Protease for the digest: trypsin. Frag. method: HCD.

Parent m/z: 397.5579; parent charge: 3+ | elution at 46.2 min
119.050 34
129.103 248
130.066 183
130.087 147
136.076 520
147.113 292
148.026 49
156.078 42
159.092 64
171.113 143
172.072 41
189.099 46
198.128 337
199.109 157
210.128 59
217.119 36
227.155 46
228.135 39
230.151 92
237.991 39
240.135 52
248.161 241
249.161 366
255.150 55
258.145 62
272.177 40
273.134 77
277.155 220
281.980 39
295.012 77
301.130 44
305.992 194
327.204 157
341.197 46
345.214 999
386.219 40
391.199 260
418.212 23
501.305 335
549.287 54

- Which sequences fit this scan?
  YLNWIGVPTK
ID confidence: 99%
Competing matches: none in contention

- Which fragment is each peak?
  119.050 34 unassigned
129.103 248 y1-H2O
130.066 183 unassigned
130.087 147 y1-NH3
136.076 520 imm. Y
147.113 292 y1
148.026 49 unassigned
156.078 42 unassigned
159.092 64 imm. W
171.113 143 int(IG)
172.072 41 unassigned
189.099 46 unassigned
198.128 337 unassigned
199.109 157 int(PT)
210.128 59 unassigned
217.119 36 unassigned
227.155 46 unassigned
228.135 39 int(LN)
230.151 92 y2-H2O
237.991 39 unassigned
240.135 52 unassigned
248.161 241 y2
249.161 366 a2
255.150 55 unassigned
258.145 62 unassigned
272.177 40 unassigned
273.134 77 int(NW-CO)
277.155 220 b2
281.980 39 unassigned
295.012 77 unassigned
301.130 44 int(NW)
305.992 194 unassigned
327.204 157 y3-H2O
341.197 46 unassigned
345.214 999 y3
386.219 40 unassigned
391.199 260 b3
418.212 23 unassigned
501.305 335 y5
549.287 54 unassigned

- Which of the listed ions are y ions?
  y1, y2, y3 and y5.

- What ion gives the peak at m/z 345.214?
  For m/z 345.214, the assignment is y3: the last 3 residues (PTK), charge 1+.

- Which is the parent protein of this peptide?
  6-phosphofructo-2-kinase/fructose-2,6-bisphosphatase 2 (PFKFB2, O60825), residues 61 to 70 (shared; other genes: 1).

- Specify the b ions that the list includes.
  b2 and b3.